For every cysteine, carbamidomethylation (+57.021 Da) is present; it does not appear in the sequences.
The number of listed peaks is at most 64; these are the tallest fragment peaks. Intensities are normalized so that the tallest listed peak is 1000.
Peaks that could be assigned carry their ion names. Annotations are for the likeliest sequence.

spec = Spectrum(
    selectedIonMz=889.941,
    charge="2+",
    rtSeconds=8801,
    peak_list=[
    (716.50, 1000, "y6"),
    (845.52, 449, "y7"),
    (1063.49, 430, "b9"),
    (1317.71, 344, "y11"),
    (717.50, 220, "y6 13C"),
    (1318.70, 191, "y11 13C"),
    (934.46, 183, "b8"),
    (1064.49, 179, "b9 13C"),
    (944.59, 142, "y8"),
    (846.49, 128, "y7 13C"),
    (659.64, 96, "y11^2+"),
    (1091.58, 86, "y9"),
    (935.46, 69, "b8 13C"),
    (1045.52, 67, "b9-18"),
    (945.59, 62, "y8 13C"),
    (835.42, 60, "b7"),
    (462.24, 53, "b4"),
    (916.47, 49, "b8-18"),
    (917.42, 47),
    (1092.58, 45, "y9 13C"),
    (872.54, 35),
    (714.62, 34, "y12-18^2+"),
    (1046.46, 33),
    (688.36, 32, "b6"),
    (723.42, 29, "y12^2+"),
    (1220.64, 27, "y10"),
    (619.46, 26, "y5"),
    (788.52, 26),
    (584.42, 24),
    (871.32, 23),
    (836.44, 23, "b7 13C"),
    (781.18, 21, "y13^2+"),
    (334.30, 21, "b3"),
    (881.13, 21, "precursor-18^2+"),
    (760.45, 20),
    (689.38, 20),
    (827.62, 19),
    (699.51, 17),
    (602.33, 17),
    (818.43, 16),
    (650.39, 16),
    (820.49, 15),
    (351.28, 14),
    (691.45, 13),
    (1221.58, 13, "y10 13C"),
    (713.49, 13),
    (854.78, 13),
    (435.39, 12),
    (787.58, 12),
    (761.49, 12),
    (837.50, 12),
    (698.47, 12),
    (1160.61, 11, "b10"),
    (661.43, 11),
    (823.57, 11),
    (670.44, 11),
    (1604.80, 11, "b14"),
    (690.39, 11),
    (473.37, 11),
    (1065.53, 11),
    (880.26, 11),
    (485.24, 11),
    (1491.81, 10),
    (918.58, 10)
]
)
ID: AFDQPEFVEPPSFLR
How sure: very high
Modifications: none
Chemical formula: C84H119N19O24
Matched intensity: 88%
Backbone bonds with an ion: 10 of 14
Precursor neutral mass: 1777.867 Da

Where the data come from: organism=Magallana gigas. Conditions of this sample: material: gill mitochondria; extract: phosphoprotein-enriched mitochondrial proteins. Protease used: trypsin. Fragmentation: CID. Fragments were measured at unit resolution, so match them within 0.5 m/z.